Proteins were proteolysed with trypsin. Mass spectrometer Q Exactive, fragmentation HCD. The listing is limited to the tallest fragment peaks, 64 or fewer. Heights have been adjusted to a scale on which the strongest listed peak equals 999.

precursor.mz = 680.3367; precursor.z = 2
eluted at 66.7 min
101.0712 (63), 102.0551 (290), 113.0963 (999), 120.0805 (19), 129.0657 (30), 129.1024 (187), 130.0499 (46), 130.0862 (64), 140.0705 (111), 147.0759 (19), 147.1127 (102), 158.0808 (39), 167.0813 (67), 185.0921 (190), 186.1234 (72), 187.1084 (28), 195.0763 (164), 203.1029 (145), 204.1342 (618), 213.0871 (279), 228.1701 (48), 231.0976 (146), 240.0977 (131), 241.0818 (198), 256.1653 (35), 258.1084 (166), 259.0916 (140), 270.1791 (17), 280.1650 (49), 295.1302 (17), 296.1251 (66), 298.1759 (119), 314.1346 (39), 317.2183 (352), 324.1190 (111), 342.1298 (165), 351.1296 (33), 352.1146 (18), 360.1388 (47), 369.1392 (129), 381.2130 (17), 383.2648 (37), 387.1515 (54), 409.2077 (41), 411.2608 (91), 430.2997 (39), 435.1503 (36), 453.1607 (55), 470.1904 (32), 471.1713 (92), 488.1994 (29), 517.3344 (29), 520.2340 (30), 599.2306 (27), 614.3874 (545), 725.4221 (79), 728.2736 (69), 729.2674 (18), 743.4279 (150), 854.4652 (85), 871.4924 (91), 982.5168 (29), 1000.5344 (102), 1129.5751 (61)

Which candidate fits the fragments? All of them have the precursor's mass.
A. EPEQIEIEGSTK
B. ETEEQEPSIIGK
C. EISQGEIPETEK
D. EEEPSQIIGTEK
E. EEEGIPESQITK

Option B.

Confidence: near certain, 99%
Peak labels:
y2 204.1342
y6 614.3874
y3 317.2183
a1 102.0551
b2-H2O 213.0871
EE-H2O internal 241.0818
PS internal 185.0921
y1-H2O 129.1024
EQ internal 258.1084
b3-H2O 342.1298
y7 743.4279
b2 231.0976
a2 203.1029
EE internal 259.0916
EQ-H2O internal 240.0977
EEQ-H2O internal 369.1392
PSI internal 298.1759
y1 147.1127
y9 1000.5344
b4-H2O 471.1713
y8 871.4924
PSII internal 411.2608
y8-NH3 854.4652
y7-H2O 725.4221
y2-H2O 186.1234
b6-H2O 728.2736
PS-H2O internal 167.0813
EPS-H2O internal 296.1251
y1-NH3 130.0862
Imm-Q 101.0712
y10 1129.5751
EEQ internal 387.1515
PSI-H2O internal 280.1650
b3 360.1388
y4 430.2997
EPS internal 314.1346
y5 517.3344
TEEQ internal 488.1994
y9-H2O 982.5168
y2-NH3 187.1084
b5-H2O 599.2306